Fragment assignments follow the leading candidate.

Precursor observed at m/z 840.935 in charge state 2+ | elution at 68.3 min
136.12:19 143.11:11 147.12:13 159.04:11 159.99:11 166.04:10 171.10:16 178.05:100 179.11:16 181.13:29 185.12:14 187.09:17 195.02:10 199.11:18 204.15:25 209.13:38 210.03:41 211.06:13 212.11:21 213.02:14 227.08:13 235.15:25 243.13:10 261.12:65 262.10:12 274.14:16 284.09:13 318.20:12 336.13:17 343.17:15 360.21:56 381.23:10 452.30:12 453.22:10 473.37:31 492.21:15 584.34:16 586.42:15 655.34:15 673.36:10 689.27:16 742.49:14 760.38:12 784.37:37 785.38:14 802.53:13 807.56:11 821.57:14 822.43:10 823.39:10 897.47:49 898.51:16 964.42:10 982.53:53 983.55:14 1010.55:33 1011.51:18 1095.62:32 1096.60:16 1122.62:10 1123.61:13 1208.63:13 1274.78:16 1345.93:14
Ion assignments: y1 = 147.12; y2 = 204.15; y3 = 261.12; y4 = 360.21; y5 = 473.37; y6 = 586.42; y12 = 1274.78; y13 = 1345.93; y13 2+ = 673.36; b2 = 199.11; b3 = 336.13; b9 = 982.53; b10 = 1095.62; b11 = 1208.63; y2-NH3 = 187.09; y3-H2O = 243.13; y4-NH3 = 343.17; b2-H2O = 181.13; b3-H2O = 318.20; b9-H2O = 964.42; a2 = 171.10; b9 M+1 = 983.55; b10 M+1 = 1096.60
Rank 1: TPHAEDMAELIIVGGK
Conf.: almost certain, 99%
Other possibilities: none
Modified residues: none; Elemental formula: C73H121N19O24S; Calculated mass: 1679.8553 Da; Explained intensity: 40%; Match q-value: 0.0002; Observed mass: 1679.855 Da; Order not shown by the fragments: T1-P2, E5-E9

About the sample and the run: The proteins were cleaved with trypsin. Fragmentation technique: HCD. Fragment masses are of low resolution, good to about 0.5 m/z.